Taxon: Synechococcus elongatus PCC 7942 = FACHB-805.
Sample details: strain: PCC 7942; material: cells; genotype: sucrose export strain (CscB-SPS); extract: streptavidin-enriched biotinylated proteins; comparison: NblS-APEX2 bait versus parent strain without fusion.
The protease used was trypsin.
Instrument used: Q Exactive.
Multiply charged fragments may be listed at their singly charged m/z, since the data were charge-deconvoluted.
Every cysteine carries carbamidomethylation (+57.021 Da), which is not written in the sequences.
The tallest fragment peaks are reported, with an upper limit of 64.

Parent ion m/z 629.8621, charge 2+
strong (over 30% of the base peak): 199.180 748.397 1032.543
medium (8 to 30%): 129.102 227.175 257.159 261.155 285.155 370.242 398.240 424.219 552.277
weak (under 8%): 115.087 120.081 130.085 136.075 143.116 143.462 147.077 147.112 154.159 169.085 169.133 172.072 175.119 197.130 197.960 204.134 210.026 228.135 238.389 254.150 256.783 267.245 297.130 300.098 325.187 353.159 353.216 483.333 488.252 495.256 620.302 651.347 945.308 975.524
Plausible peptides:
  IIGGGLPVGAYGGK 99%
Mods: none
Elemental formula: C58H95N15O16
Calculated monoisotopic mass: 1257.7081 Da
Share of listed intensity explained: 89%
Bond coverage: 11 of 13
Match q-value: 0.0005
Precursor neutral mass: 1257.710 Da
Labelled peaks: 129.10: y1-H2O, 130.09: y1-NH3, 136.08: Imm-Y, 147.11: y1, 169.13: int. PV-CO, 172.07: int. GGG, 197.13: int. PV, 199.18: a2, 204.13: y2, 227.18: b2, 228.14: int. IGG, 254.15: int. PVG, 261.16: y3, 285.16: int. IGGG, 325.19: int. GGLP, 370.24: a5, 398.24: b5, 424.22: y4, 488.25: int. PVGAY, 495.26: y5, 552.28: y6, 651.35: y7, 748.40: y8, 975.52: y11, 1032.54: y12